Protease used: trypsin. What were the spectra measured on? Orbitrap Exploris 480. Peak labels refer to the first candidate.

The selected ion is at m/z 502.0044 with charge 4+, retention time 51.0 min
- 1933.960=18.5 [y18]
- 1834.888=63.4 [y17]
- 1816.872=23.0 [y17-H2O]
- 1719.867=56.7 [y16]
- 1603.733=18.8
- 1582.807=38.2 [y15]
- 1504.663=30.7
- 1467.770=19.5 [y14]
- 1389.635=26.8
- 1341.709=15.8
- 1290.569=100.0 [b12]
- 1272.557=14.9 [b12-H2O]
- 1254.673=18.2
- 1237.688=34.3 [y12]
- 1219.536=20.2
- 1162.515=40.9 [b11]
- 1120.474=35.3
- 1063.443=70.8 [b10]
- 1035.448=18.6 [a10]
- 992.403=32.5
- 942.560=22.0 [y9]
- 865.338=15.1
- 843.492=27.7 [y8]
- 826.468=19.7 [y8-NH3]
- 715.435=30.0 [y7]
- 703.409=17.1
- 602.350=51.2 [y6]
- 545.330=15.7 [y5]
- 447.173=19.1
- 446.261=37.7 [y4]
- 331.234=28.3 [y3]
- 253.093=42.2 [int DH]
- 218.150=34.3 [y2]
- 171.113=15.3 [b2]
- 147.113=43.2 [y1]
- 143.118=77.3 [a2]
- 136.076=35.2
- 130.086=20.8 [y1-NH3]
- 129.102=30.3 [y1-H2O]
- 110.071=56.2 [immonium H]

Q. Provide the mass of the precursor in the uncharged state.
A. 2003.988 Da, found by subtracting 1.00728 from the m/z and multiplying the difference by 4.

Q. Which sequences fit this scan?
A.
1. AVDHDTEGTHVQIGVDLAK (confidence 99%)

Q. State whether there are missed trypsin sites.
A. None were missed.

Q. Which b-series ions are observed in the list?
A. b2, b10, b11 and b12.

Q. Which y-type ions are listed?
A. y1, y2, y3, y4, y5, y6, y7, y8, y9, y12, y14, y15, y16, y17 and y18.

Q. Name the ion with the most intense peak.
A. The m/z 1290.569 peak is b12, meaning the first 12 residues (AVDHDTEGTHVQ), charge 1+.